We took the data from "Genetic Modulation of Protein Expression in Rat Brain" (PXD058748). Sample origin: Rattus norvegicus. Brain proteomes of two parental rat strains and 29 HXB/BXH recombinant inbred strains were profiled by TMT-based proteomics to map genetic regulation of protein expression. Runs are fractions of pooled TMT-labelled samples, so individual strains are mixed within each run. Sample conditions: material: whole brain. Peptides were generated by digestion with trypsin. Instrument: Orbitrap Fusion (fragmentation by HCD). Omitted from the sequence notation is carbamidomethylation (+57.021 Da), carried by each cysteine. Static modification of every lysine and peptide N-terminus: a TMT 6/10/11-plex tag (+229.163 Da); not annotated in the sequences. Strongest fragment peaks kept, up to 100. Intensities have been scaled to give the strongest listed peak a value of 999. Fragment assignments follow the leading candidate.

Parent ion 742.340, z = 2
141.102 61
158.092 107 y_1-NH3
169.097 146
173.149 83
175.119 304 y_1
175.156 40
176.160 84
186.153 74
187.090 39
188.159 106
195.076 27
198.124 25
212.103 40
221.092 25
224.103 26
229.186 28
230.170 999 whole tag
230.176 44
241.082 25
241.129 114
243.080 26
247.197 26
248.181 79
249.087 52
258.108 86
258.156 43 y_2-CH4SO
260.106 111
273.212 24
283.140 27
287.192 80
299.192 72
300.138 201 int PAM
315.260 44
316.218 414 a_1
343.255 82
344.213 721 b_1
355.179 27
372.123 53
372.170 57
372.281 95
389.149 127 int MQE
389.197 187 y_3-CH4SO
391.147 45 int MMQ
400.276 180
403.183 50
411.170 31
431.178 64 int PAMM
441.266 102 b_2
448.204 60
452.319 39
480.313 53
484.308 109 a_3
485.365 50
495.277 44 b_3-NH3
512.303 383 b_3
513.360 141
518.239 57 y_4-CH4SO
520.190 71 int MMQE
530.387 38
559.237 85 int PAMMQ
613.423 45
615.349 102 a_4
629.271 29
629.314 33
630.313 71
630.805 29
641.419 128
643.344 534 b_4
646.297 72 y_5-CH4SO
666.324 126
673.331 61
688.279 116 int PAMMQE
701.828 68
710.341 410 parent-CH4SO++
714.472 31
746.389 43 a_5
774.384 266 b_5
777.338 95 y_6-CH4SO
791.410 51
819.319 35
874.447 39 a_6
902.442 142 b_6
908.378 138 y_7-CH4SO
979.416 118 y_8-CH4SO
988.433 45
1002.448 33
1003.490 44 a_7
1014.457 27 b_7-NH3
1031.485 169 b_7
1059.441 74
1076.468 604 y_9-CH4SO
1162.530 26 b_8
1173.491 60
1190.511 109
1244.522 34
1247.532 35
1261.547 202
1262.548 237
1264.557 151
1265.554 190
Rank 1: NPAMMQEMM[Oxidation]R (confidence 85%); alternatively NPAMMQEM[Oxidation]MR (confidence 15%)
The peaks do not settle the modification site.
Mods: oxidation on M9
Formula: C56[13C]4H103N16[15N]O18S4
Monoisotopic mass: 1482.6654 Da
Matched intensity: 61%
Cleavages seen: 9 of 9
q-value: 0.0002
Measured neutral mass: 1482.665 Da
Residues the ladder does not order: none